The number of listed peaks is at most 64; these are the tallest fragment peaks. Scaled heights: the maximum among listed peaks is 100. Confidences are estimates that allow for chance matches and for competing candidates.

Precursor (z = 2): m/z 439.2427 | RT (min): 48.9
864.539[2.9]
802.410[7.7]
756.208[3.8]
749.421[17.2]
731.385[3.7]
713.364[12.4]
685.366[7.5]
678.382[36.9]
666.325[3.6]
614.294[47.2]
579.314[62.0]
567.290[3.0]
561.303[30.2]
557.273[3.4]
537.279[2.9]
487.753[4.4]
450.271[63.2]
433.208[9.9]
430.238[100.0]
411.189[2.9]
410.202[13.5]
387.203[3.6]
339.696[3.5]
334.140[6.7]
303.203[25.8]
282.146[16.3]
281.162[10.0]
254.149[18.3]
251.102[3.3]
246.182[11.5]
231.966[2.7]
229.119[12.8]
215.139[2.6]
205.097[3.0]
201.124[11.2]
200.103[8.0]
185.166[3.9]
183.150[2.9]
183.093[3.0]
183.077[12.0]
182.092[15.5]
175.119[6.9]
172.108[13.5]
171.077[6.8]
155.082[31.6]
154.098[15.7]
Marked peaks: a(2) at 172.108, b(2)-H2O at 182.092, b(2)-NH3 at 183.077, b(2)-H2O M+1 at 183.093, b(2) at 200.103, internal VE-CO at 201.124, internal FG at 205.097, internal VE at 229.119, y(2) at 246.182, b(3)-H2O at 281.162, b(3)-NH3 at 282.146, y(3) at 303.203, internal EFG at 334.140, y(6)²⁺ at 339.696, b(4)-H2O at 410.202, b(4)-NH3 at 411.189, prec-H2O²⁺ at 430.238, internal VEFG at 433.208, y(4) at 450.271, b(5)-H2O at 557.273, y(5)-H2O at 561.303, y(5) at 579.314, b(6)-H2O at 614.294, y(6) at 678.382, b(7)-H2O at 713.364, y(7) at 749.421
Best candidate: QAVEFGVK, 0.99
Mods: none
Monoisotopic mass: 876.4705 Da
Explained intensity: 80%
Bond coverage: 6 of 7
Protein: Phosphoribosylglycinamide formyltransferase (purN, O67023)
Protein positions: 124-131
Precursor neutral mass: 876.471 Da
Order taken from the database: V7-K8

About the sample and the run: Sample source (organism): Aquifex aeolicus. Recorded for this sample: strain: VF5; material: cells; medium: SME mineral medium with H2/CO2 and thiosulfate; time: late exponential phase; extract: soluble fraction. Proteins were subjected to digestion with trypsin. Instrument and fragmentation method: Q Exactive, HCD.